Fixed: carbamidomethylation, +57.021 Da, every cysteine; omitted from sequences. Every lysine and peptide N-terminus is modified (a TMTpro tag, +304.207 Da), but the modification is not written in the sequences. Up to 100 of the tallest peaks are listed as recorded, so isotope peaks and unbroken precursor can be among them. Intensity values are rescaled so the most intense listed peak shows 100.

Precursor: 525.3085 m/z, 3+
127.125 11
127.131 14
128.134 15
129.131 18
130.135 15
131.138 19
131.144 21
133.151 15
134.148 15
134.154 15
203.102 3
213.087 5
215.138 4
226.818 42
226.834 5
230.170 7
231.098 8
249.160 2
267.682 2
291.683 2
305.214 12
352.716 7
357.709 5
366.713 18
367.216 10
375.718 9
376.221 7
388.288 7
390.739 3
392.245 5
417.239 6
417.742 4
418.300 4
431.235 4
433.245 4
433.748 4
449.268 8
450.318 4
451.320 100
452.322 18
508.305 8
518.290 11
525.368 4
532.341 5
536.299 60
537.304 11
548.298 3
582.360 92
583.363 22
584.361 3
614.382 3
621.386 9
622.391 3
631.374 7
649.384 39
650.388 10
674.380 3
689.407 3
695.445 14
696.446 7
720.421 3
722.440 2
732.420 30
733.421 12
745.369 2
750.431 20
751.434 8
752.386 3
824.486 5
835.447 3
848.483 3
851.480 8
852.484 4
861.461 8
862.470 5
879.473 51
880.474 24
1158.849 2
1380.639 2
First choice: SGSLTEIMK
Confidence: 0.99
Next best: none found
Mods: only the fixed ones; Molecular formula: C56[13C]14H122N12[15N]4O21S; Monoisotopic mass: 1572.9042 Da; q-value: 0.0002; From protein: Phenylalanine--tRNA ligase alpha subunit (pheS, Q6MMJ2); Residues: 37-45; Protein's organism: Bdellovibrio bacteriovorus; Neutral mass: 1572.904 Da; Stretches of unproven order: none
Labelled peaks: y1 = 451.320, y2 = 582.360, b3 = 536.299, b6 = 879.473, b4 = 649.384, b5-H2O = 732.420, b6 isotope = 880.474, y2 isotope = 583.363, reporter ion = 131.144, b5 = 750.431, reporter ion = 131.138, reporter ion = 129.131, y1 isotope = 452.322, reporter ion = 134.148, reporter ion = 133.151, reporter ion = 130.135, reporter ion = 128.134, reporter ion = 134.154, y3 = 695.445, reporter ion = 127.131, whole tag = 305.214, b5-H2O isotope = 733.421, b3 isotope = 537.304, reporter ion = 127.125, b3-H2O = 518.290, b4 isotope = 650.388, a4 = 621.386, internal-TE = 231.098, b6-H2O = 861.461, a6 = 851.480, b2 = 449.268, a3 = 508.305, b5 isotope = 751.434, b4-H2O = 631.374, y3 isotope = 696.446, b6-H2O isotope = 862.470, b1 = 392.245, internal-TE-H2O = 213.087, y4 = 824.486, internal-LT = 215.138, a6 isotope = 852.484, y2 2nd isotope = 584.361, internal-TE-CO = 203.102, a4 isotope = 622.391, y2^2+ = 291.683, a5 = 722.440

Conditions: Origin (species): Bdellovibrio bacteriovorus HD100. Recorded for this sample: strain: HD100 and K-12 MG1655; material: cell pellet; genotype: wild type; medium: Ca/HEPES buffer. Enzyme used for proteolysis: trypsin. Spectra from Orbitrap Fusion Lumos.